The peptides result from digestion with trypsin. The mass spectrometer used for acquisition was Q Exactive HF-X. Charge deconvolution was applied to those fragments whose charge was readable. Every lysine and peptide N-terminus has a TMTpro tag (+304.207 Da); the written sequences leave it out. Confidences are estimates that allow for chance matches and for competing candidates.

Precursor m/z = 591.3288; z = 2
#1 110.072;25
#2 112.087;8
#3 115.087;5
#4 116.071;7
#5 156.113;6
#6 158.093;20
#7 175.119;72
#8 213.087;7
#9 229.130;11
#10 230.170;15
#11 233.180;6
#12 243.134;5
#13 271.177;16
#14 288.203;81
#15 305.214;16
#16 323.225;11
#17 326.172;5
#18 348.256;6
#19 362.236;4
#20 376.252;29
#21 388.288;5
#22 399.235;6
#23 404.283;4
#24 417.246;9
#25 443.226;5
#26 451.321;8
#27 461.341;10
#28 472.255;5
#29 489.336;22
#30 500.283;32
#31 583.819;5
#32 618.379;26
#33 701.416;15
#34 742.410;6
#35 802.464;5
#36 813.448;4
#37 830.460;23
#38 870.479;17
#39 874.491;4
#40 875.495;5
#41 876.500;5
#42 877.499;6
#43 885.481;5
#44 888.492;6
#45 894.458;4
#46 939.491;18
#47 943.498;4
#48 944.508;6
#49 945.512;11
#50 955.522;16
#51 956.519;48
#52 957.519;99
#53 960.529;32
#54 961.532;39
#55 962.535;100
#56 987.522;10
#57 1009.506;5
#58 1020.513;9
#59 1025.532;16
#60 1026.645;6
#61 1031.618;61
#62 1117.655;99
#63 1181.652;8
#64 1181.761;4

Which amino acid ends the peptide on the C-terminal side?
Residue: arginine (R).

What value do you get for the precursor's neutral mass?
Applying (m/z − 1.00728) × 2 yields 1180.643 Da.

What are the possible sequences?
AIEM[Oxidation]ELR - very strong, 99%

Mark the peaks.
112.087: imm. R-NH3, 158.093: y1-NH3, 175.119: y1, 271.177: y2-NH3, 288.203: y2, 305.214: intact tag, 348.256: a1, 376.252: b1, 399.235: y3-H2O, 417.246: y3, 461.341: a2, 489.336: b2, 500.283: y4-CH4SO, 618.379: b3, 701.416: b4-CH4SO, 742.410: y6-CH4SO, 830.460: b5-CH4SO, 894.458: b5, 1181.652: parent

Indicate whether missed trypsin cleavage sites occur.
No site was missed.

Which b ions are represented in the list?
b1, b2, b3 and b5.

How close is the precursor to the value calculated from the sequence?
Theoretical m/z = 591.3296, thus error = -1.4 ppm.

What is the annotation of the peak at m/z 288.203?
The peak at m/z 288.203 comes from y2, that is, the last 2 residues (LR), charge 1+.